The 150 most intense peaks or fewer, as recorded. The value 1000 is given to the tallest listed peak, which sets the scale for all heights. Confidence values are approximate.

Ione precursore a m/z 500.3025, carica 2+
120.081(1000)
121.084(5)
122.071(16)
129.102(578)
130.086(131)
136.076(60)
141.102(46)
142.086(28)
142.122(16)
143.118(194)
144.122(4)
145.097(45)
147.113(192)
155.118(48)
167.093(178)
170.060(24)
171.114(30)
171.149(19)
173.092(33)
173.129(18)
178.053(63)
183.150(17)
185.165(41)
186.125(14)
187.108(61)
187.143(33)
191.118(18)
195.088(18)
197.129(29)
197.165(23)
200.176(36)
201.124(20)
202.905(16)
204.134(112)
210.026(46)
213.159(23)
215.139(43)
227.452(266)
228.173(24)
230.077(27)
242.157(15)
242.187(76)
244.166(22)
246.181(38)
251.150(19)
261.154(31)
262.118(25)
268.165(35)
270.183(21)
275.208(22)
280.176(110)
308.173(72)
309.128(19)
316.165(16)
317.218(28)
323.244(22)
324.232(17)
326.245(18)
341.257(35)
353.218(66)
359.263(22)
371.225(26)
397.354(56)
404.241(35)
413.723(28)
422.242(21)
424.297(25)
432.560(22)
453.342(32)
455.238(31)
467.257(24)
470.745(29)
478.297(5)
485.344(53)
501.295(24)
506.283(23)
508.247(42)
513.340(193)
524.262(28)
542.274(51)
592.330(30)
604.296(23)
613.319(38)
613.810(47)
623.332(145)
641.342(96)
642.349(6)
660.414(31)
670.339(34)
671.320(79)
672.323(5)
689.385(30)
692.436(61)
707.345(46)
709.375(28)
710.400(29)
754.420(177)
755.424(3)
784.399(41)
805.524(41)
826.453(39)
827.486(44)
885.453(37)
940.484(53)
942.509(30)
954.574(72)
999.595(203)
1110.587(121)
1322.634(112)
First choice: [Carbamidomethyl]-HLFSVLVK, medium; or H[Carbamidomethyl]LFSVLVK, very low
Species: Mus musculus
Peak annotations under the best match:
immonium F	120.08
immonium F M+1	121.08
y1-H2O	129.10
y1-NH3	130.09
y1	147.11
a1	167.09
b1	195.09
y2-H2O	228.17
y2	246.18
a2	280.18
b2	308.17
y3-H2O	341.26
y3	359.26
b3	455.24
b4-H2O	524.26
b4	542.27
b5-H2O	623.33
b5	641.34
b5 M+1	642.35
y6	692.44
b6	754.42
b6 M+1	755.42
y7	805.52
precursor	999.60

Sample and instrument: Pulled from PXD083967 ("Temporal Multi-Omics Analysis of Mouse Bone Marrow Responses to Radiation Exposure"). Sample organism: Mus musculus. Sample conditions: strain: C57BL/6; material: bone marrow; method: proteomics LC-MS/MS, Orbitrap Exploris 240. Digestion enzyme: trypsin.